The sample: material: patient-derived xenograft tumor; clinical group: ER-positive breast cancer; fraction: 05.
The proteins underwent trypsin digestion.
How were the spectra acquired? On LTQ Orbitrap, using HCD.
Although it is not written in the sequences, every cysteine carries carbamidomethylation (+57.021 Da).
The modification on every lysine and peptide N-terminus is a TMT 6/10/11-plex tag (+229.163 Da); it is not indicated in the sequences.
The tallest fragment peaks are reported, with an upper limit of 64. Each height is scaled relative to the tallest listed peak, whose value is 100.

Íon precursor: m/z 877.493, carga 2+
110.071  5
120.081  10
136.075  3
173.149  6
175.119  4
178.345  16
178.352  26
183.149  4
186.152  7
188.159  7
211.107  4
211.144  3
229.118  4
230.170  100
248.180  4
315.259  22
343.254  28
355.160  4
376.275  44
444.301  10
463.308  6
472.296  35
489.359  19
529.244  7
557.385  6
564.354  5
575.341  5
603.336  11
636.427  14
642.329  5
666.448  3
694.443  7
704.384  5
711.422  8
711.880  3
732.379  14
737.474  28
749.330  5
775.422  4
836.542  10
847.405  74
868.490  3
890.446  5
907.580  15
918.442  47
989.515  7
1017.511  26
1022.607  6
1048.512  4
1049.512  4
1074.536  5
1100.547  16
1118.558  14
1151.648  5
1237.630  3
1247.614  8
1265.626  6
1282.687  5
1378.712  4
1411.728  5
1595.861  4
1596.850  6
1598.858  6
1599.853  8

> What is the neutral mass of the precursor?
1752.971 Da [(m/z − 1.00728) × 2].

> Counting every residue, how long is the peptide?
Peptide length = 11 residues.

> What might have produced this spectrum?
1. LEMEDAVTFLK [0.99]

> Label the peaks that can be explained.
mz,ion
376.28,y1
489.36,y2
636.43,y3
737.47,y4
836.54,y5
907.58,y6
1022.61,y7
1151.65,y8
1282.69,y9
1411.73,y10
343.25,b1
472.30,b2
603.34,b3
732.38,b4
847.41,b5
918.44,b6
1017.51,b7
1118.56,b8
1265.63,b9
1378.71,b10
1100.55,b8-18
1247.61,b9-18
315.26,a1
444.30,a2
575.34,a3
704.38,a4
890.45,a6
989.52,a7
1237.63,a9
868.49,parent-18^2+
120.08,immonium F
230.17,whole tag

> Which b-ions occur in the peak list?
b1, b2, b3, b4, b5, b6, b7, b8, b9 and b10.

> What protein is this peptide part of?
FAST kinase domain-containing protein 2, mitochondrial (FASTKD2, Q9NYY8, Homo sapiens), residues 680 to 690.